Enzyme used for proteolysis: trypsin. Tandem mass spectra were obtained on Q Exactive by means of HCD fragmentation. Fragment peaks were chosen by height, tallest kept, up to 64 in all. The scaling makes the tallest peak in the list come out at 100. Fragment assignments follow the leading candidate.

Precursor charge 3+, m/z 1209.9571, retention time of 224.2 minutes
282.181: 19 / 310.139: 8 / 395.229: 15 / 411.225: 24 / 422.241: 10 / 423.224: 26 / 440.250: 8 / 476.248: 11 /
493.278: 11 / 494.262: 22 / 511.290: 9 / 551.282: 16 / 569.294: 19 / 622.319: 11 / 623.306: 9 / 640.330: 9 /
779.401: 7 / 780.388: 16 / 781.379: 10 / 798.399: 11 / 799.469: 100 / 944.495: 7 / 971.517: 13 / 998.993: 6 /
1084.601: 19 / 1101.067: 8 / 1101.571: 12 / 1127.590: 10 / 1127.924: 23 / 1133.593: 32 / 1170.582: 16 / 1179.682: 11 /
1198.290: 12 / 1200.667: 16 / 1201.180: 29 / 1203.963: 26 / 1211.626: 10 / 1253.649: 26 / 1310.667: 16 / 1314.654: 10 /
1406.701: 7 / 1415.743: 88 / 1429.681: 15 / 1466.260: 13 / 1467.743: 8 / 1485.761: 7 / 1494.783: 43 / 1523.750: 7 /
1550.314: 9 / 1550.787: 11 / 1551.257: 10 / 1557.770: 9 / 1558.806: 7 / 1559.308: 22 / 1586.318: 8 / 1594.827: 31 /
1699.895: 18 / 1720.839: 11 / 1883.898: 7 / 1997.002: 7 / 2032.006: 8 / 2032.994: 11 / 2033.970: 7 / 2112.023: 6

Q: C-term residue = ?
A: It is arginine (R).

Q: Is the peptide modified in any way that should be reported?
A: Modifications to report: none.

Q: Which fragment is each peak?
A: 476.25 -> y4; 799.47 -> y7 +PLL; 971.52 -> y9 +GD; 1084.60 -> y10 +L; 1314.65 -> y12 +DD; 1429.68 -> y13 +D; 1557.77 -> y14 +K; 779.40 -> y14(2+); 1720.84 -> y15 +Y; 1883.90 -> y16 +Y; 1997.00 -> y17 +L; 998.99 -> y17(2+); 2112.02 -> y18 +D; 1253.65 -> y22(2+); 1310.67 -> y23(2+) +N; 1415.74 -> y25(2+) +PI; 1466.26 -> y26(2+) +T; 1494.78 -> y27(2+) +G; 1559.31 -> y28(2+) +E; 1594.83 -> y29(2+) +A; 1699.90 -> y31(2+) +PI; 1133.59 -> y31(3+); 440.25 -> b4; 511.29 -> b5 +A; 640.33 -> b6 +E; 798.40 -> b8 +GT; 1485.76 -> y27-18(2+); 1550.79 -> y28-17(2+); 1586.32 -> y29-17(2+); 310.14 -> b3-17; 422.24 -> b4-18; 423.22 -> b4-17; 493.28 -> b5-18; 494.26 -> b5-17; 622.32 -> b6-18; 623.31 -> b6-17; 780.39 -> b8-18; 781.38 -> b8-17; 1406.70 -> b26-17(2+); 1203.96 -> prec-18(3+); 282.18 -> PIA internal; 411.23 -> PIAE internal; 569.29 -> PIAEGT internal

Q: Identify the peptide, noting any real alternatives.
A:
1. QTPIAEGTPINPALLDLYYKDDDLGDPLLTEAR (confidence 0.99)